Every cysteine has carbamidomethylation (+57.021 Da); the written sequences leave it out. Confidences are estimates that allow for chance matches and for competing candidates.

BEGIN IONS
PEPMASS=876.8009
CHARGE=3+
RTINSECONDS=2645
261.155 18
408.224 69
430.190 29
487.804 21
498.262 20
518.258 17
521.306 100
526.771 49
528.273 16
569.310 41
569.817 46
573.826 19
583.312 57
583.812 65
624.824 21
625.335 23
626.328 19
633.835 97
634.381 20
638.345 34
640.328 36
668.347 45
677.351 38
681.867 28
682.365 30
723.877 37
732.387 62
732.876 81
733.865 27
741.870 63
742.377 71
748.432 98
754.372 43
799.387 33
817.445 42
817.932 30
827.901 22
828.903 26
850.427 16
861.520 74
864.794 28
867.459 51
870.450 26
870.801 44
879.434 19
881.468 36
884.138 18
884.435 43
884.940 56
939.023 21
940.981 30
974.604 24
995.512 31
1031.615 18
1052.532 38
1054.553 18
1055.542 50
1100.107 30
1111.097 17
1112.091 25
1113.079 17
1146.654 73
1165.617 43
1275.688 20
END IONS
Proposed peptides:
1) GKDEPLNIQGITSEN[Deamidated]GLINIIFNK (prob. 99%)
Modifications: deamidation on N15
Molecular formula: C116H190N30O39
Calculated mass: 2627.3806 Da
Precursor error: +0.1 ppm
Bond coverage: 18 of 23
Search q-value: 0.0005
Residues whose order the peaks leave open: G1-E4, P5-L6, N23-K24
Interpreted peaks: {"261.16": "y2", "408.22": "y3", "430.19": "b4", "487.80": "y8^2", "498.26": "b9^2", "518.26": "b10-17^2", "521.31": "y4", "526.77": "b10^2", "573.83": "y10^2", "583.31": "b11^2", "583.81": "b11^2 M+1", "624.82": "b12-18^2", "633.84": "b12^2", "634.38": "y5", "638.35": "y11^2", "640.33": "b6", "668.35": "b13-18^2", "677.35": "b13^2", "681.87": "y12^2", "682.37": "y12^2 M+1", "723.88": "y13-17^2", "732.39": "y13^2", "732.88": "b14-18^2", "741.87": "b14^2", "742.38": "b14^2 M+1", "748.43": "y6", "754.37": "b7", "799.39": "b15^2", "817.45": "y15^2", "827.90": "b16^2", "850.43": "b8-17", "861.52": "y7", "867.46": "b8", "870.80": "prec-18^3", "881.47": "y16^2", "884.44": "b17^2", "884.94": "b17^2 M+1", "940.98": "b18^2", "974.60": "y8", "995.51": "b9", "1031.62": "y9", "1052.53": "b10", "1054.55": "b20^2", "1100.11": "y20^2", "1111.10": "b21^2", "1146.65": "y10", "1165.62": "b11", "1275.69": "y11"}

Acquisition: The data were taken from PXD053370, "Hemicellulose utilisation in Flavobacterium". Sample species: Flavobacterium sp. F52. Sample details: strain: DSM2064 (UW101); material: whole cells; medium: minimal A medium with glucose. Protein digestion was performed with trypsin. Instrument of acquisition: Orbitrap Fusion.